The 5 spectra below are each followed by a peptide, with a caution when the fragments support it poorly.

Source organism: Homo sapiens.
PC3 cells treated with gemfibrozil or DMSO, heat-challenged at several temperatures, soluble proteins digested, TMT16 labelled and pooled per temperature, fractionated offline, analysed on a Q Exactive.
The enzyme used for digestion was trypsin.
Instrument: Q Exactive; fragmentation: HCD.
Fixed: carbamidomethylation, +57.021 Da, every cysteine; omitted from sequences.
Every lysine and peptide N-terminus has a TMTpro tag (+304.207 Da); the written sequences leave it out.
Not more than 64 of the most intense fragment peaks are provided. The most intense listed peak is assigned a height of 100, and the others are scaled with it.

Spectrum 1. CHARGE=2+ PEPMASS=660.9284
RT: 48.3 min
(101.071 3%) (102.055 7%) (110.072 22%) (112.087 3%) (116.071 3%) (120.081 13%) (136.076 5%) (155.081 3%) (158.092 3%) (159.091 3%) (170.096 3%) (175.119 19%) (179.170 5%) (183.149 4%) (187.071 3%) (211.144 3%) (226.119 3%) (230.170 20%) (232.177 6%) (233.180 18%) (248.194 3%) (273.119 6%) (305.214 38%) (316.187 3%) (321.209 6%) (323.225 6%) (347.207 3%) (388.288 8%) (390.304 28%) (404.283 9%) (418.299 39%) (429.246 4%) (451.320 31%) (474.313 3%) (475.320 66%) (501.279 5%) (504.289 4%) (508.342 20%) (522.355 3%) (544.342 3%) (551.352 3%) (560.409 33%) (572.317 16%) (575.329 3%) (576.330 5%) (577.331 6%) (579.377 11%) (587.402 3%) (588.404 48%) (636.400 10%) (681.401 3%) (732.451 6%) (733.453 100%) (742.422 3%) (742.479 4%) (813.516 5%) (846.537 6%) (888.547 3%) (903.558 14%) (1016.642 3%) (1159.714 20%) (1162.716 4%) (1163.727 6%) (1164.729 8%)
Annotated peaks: 733.453 y5, 475.320 b2, 588.404 b3, 418.299 b1, 305.214 cleaved tag, 560.409 a3, 451.320 y1, 390.304 a1, 508.342 y2, 903.558 y7, 579.377 y3, 636.400 y4, 846.537 y6, 813.516 b6, 742.479 b5, 183.149 int. LP-CO, 226.119 int. PGA, 211.144 int. LP, 155.081 int. PG
Best hit: IGLPGAGK (high)
Formula: C48[13C]14H107N11[15N]4O15
Theoretical neutral mass: 1319.8422 Da
Precursor mass error: +0.0 ppm
Matched intensity: 62%

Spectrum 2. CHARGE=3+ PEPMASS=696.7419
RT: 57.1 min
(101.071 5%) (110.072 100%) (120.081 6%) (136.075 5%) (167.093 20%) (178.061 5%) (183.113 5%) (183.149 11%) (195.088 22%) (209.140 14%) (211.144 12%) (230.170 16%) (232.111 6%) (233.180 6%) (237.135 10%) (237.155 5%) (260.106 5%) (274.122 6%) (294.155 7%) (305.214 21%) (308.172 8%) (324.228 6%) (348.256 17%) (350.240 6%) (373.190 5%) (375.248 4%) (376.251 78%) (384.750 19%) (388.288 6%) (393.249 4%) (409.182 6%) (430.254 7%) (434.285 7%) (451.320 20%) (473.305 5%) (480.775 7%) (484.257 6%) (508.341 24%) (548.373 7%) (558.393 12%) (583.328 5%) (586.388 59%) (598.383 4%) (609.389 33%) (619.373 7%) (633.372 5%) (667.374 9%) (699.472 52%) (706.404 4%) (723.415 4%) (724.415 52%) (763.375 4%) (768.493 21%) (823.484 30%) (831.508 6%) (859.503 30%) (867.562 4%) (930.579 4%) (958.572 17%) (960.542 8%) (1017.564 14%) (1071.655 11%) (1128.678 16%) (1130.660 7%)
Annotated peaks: 110.072 Imm-H, 376.251 b1, 586.388 b3, 699.472 b4, 724.415 y4, 609.389 y3, 823.484 y5, 859.503 b5, 508.341 y2, 195.088 int. GH, 305.214 cleaved tag, 451.320 y1, 167.093 int. GH-CO, 348.256 a1, 958.572 b6, 1128.678 b8, 209.140 int. HV-CO, 1017.564 y7, 558.393 a3, 211.144 int. PI, 1071.655 b7, 183.149 int. PI-CO, 237.135 int. HV, 308.172 int. LGH, 960.542 y6, 480.775 y6^2, 294.155 int. GHV, 484.257 int. PIIC, 274.122 int. IC, 232.111 int. CV-CO, 324.228 int. PII, 409.182 int. GHVD, 831.508 a5, 260.106 int. CV, 373.190 int. ICV, 583.328 int. PIICV, 633.372 b9^2, 473.305 b2, 930.579 a6, 706.404 y4-H2O
Best hit: APIICVLGHVDTGK (very high)
Formula: C81[13C]14H160N20[15N]4O25S
Theoretical neutral mass: 2087.2058 Da
Precursor mass error: -0.9 ppm
Matched intensity: 82%
Organism: Homo sapiens

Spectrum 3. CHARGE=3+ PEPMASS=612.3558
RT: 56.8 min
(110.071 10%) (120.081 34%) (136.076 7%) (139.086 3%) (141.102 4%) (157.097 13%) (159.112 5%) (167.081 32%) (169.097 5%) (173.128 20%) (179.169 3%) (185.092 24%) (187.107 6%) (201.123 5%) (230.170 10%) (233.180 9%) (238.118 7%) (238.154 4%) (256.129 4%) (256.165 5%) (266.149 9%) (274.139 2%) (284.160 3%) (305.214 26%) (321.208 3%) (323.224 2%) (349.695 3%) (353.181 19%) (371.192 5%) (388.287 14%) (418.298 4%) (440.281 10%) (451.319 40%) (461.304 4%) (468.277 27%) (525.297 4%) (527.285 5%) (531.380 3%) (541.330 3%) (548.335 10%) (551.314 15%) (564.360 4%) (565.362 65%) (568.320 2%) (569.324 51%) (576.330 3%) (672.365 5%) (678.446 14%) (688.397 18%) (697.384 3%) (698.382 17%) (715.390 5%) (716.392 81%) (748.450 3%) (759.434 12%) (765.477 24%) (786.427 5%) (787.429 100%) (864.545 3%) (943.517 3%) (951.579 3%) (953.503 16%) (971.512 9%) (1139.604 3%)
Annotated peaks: 787.429 b4, 716.392 b3, 565.362 y2, 569.324 b2, 451.319 y1, 120.081 Imm-F, 167.081 int. PS-H2O, 468.277 b1, 305.214 cleaved tag, 185.092 int. PS, 765.477 y4, 173.128 int. SL-CO, 688.397 a3, 698.382 b3-H2O, 953.503 b6-H2O, 551.314 b2-H2O, 678.446 y3, 157.097 int. PS-CO, 759.434 a4, 440.281 a1, 548.335 y2-NH3, 266.149 int. PSV-H2O, 971.512 b6, 136.076 Imm-Y, 238.118 int. APS-H2O, 187.107 int. SV, 371.192 int. PSVS, 169.097 int. AP, 159.112 int. SV-CO, 201.123 int. SL, 256.129 int. APS, 141.102 int. AP-CO, 748.450 y4-NH3, 284.160 int. PSV, 541.330 a2, 1139.604 b8-H2O, 951.579 y6, 943.517 a6, 864.545 y5, 274.139 int. SVS
Best hit: YTFAPSVSLNK (very high)
Formula: C73[13C]14H137N15[15N]4O23
Theoretical neutral mass: 1834.0486 Da
Precursor mass error: -1.6 ppm
Matched intensity: 85%
Organism: Homo sapiens

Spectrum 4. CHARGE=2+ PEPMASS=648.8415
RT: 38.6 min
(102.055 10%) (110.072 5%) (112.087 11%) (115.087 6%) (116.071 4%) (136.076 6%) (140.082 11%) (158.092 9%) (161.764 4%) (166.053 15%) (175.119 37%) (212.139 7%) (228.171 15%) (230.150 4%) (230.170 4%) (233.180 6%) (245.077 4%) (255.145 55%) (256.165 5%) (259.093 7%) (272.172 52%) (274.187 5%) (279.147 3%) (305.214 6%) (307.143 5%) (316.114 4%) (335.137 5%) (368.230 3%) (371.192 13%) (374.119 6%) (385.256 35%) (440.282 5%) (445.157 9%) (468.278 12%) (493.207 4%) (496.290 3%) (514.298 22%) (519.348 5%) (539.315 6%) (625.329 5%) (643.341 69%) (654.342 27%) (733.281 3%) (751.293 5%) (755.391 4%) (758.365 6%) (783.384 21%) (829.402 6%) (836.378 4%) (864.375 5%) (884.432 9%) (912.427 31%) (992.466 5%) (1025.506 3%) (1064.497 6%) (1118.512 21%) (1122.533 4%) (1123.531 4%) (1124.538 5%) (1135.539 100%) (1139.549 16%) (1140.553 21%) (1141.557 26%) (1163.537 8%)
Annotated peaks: 643.341 y5, 255.145 y2-NH3, 272.172 y2, 175.119 y1, 385.256 y3, 912.427 b5, 654.342 b3, 514.298 y4, 783.384 b4, 468.278 b1, 112.087 Imm-R-NH3, 102.055 Imm-E, 445.157 int. ADEE, 158.092 y1-NH3, 884.432 a5, 259.093 int. EE, 758.365 y6, 829.402 y7, 539.315 b2, 136.076 Imm-Y, 374.119 int. DEE, 305.214 cleaved tag, 440.282 a1, 625.329 y5-H2O, 245.077 int. DE, 316.114 int. ADE, 755.391 a4, 368.230 y3-NH3, 1025.506 b6, 496.290 y4-H2O
Best hit: YADEEIPR (very high)
Formula: C51[13C]7H90N12[15N]2O19
Theoretical neutral mass: 1295.6682 Da
Precursor mass error: +0.2 ppm
Matched intensity: 57%
Organism: Homo sapiens

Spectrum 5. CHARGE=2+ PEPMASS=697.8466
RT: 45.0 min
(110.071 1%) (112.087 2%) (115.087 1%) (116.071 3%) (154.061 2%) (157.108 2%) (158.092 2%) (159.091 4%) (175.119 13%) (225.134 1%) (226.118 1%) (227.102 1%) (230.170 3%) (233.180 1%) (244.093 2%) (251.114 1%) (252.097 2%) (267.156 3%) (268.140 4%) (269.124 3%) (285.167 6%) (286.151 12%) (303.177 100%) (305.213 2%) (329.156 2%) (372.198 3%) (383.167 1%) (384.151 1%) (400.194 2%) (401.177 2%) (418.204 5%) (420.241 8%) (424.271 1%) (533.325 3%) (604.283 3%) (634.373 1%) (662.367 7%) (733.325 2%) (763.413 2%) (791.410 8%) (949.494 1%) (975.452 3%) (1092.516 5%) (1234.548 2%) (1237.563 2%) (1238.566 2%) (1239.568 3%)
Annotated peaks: 303.177 y2, 175.119 y1, 286.151 y2-NH3, 420.241 b1, 285.167 y2-H2O, 418.204 y3, 1092.516 b7, 975.452 y8, 533.325 b2, 158.092 y1-NH3, 112.087 Imm-R-NH3, 305.213 cleaved tag, 400.194 y3-H2O, 157.108 y1-H2O, 401.177 y3-NH3, 244.093 int. EN
Best hit: DLSENNDQR (low); else DLESNNDQR (very low)